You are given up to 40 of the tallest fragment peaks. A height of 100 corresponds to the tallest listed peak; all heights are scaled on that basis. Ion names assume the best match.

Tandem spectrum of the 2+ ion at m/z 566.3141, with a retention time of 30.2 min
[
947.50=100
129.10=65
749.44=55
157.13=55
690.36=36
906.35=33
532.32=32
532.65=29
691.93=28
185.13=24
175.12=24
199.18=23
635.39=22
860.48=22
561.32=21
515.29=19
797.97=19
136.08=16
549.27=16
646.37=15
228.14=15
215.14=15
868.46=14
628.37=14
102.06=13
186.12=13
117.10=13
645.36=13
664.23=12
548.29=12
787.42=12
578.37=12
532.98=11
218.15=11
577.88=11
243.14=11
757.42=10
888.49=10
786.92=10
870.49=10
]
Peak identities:
y(9) 947.50
a(2) 157.13
y(6) 690.36
b(2) 185.13
y(1) 175.12
y(8) 860.48
y(5) 561.32
b(9)-H2O 868.46
Imm-E 102.06
Interpretation: AISGLEMALAR (confidence 0.99)
Modified residues: none
Chemical formula: C48H86N14O15S
Monoisotopic mass: 1130.6118 Da
Error: +1.6 ppm
Share of listed intensity explained: 35%
Observed mass: 1130.614 Da

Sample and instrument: Source organism: Desulfofundulus sp. TPOSR. Digest: trypsin. These are HCD spectra acquired on Orbitrap Exploris 480.